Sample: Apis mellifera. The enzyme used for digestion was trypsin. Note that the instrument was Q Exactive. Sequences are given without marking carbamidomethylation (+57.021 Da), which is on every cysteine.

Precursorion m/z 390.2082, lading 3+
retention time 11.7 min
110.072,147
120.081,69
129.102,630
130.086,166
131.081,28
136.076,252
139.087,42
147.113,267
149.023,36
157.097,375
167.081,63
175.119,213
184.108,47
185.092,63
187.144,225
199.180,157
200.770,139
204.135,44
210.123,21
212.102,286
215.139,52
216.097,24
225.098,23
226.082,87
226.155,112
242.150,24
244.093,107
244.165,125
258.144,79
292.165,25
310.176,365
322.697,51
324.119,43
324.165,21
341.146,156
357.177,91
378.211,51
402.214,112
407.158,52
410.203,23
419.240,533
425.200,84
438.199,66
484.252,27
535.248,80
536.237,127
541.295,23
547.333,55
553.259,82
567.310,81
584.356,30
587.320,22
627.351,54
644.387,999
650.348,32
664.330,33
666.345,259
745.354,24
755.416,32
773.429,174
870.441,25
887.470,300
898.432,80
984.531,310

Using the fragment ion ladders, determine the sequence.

The precursor has m/z 390.2082 and charge 3+, which gives a neutral mass of 1167.603 Da.

y series, C-terminal end first, starting from the mass of water plus a proton (19.018):
y1 175.119: +156.101 = R
y3 419.240: +244.121 = tentatively F + P, or L/I + M, order unknown
y4 547.333: +128.093 = K
y5 644.387: +97.054 = P
y6 773.429: +129.042 = E
y7 887.470: +114.041 = N
y8 984.531: +97.061 = P
Difference between MH+ and the last y ion: 184.08 = tentatively P + S, order unknown

Sequence with mass gaps: [gap 184.08]PNEPK[gap 244.121]R.

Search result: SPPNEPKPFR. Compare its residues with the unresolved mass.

SP weighs 184.085, for the gap of 184.08.
PF weighs 244.121, for the gap of 244.121.
Whole peptide: calculated 1167.604 Da, measured 1167.603.

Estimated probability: 0.99
Fragment ions: y(1) = 175.119 | y(3) = 419.240 | y(3) 2+ = 210.123 | y(4) = 547.333 | y(5) = 644.387 | y(5) 2+ = 322.697 | y(6) = 773.429 | y(7) = 887.470 | y(8) = 984.531 | y(9) 2+ = 541.295 | b(2) = 185.092 | y(3)-NH3 = 402.214 | y(6)-H2O = 755.416 | y(6)-H2O 2+ = 378.211 | y(7)-NH3 = 870.441 | y(8)-NH3 2+ = 484.252 | b(2)-H2O = 167.081 | a(2) = 157.097 | int(PN-CO) = 184.108 | int(PN) = 212.102 | int(NE-CO) = 216.097 | int(NE-H2O) = 226.082 | int(PK) = 226.155 | int(NE) = 244.093 | int(PNE) = 341.146 | int(PPNE) = 438.199 | int(PPNEP) = 535.248 | Imm-F = 120.081